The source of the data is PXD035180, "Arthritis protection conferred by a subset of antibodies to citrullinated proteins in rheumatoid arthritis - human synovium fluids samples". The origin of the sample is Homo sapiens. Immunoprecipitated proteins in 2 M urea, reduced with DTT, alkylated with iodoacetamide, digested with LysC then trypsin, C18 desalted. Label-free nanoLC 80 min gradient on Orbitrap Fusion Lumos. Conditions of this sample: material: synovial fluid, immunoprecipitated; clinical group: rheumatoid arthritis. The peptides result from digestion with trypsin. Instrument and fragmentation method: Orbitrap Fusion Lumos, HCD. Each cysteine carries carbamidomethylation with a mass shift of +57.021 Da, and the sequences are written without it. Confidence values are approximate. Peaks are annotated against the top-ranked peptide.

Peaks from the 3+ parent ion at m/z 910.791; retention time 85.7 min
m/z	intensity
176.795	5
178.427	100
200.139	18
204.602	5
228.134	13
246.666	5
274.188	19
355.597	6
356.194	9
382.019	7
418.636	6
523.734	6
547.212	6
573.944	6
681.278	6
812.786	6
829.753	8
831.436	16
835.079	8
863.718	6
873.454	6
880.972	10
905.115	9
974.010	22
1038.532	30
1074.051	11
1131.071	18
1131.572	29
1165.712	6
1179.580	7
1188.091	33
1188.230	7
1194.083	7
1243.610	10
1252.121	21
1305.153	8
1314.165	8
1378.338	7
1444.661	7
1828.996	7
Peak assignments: 274.188 y2 +VR | 831.436 y14++ | 880.972 y15++ +V | 974.010 y16++ +W | 1038.532 y17++ +E | 1074.051 y18++ +A | 1131.071 y19++ +N | 1188.091 y20++ +N | 1252.121 y21++ +Q | 835.079 y21+++ | 228.134 b2 +NL | 356.194 b3 +Q | 1179.580 y20-NH3++ | 1243.610 y21-NH3++ | 200.139 a2 | 905.115 prec-NH3+++ | 1131.572 y19++ iso1
Rank 1: NLQNNAEWVYQGAIRQIDDIDVR
P(correct): 90%
Alternative assignments: none found
Modifications: none
Matched intensity: 54%
Taxon: Homo sapiens
Order not shown by the fragments: N1-L2, Y10-D21, V22-R23